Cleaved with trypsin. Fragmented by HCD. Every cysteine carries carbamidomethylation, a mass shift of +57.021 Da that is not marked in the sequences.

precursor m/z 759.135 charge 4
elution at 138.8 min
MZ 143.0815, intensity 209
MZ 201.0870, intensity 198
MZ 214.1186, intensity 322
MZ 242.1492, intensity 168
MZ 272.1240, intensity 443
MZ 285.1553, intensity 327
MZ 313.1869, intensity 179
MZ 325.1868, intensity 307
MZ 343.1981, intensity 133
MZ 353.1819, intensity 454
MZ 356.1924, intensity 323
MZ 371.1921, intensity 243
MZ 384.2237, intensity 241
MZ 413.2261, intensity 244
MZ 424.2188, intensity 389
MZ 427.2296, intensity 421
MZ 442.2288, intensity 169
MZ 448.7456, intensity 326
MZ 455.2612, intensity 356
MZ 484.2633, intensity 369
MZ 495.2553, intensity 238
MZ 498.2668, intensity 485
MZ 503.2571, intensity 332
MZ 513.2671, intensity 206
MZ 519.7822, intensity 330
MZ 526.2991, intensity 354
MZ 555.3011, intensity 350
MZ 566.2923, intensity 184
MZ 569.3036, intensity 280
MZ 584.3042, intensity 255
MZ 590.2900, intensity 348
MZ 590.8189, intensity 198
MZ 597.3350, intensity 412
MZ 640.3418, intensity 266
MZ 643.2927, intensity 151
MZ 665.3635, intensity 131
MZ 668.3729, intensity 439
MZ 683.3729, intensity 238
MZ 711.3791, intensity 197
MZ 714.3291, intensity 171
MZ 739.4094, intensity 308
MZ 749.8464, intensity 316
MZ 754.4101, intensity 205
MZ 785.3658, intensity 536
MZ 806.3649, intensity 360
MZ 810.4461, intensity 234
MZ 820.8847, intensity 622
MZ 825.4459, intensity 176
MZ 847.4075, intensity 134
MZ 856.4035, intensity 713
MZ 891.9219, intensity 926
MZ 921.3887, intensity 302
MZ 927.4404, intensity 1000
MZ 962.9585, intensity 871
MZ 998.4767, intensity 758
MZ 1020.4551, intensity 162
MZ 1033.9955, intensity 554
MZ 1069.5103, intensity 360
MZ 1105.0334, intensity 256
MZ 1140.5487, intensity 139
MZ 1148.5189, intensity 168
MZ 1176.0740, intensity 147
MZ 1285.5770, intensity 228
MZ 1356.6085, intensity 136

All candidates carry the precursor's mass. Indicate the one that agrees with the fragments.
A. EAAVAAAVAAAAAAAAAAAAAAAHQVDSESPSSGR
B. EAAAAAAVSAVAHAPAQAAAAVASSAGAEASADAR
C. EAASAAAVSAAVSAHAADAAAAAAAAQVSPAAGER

The peptide is EAAVAAAVAAAAAAAAAAAAAAAHQVDSESPSSGR (A). Ion matches (b and y): 32 for A, 3 for B and 4 for C.

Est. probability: 99%
Peaks accounted for: 143.0815: internal AA, 201.0870: b2+, 214.1186: internal AAA, 242.1492: internal AAV, 272.1240: b3+, 285.1553: internal AAAA, 313.1869: internal AAVA, 343.1981: a4+, 353.1819: b4-H2O+, 371.1921: b4+, 424.2188: b5-H2O+, 442.2288: b5+, 495.2553: b6-H2O+, 503.2571: y5+, 513.2671: b6+, 566.2923: b7-H2O+, 584.3042: b7+, 590.2900: y6+, 643.2927: y12++, 665.3635: b8-H2O+, 683.3729: b8+, 714.3291: y14++, 749.8464: y15++, 754.4101: b9+, 785.3658: y16++, 806.3649: y8+, 820.8847: y17++, 825.4459: b10+, 856.4035: y18++, 891.9219: y19++, 921.3887: y9+, 927.4404: y20++, 962.9585: y21++, 998.4767: y22++, 1020.4551: y10+, 1033.9955: y23++, 1069.5103: y24++, 1105.0334: y25++, 1140.5487: y26++, 1148.5189: y11+, 1176.0740: y27++, 1285.5770: y12+, 1356.6085: y13+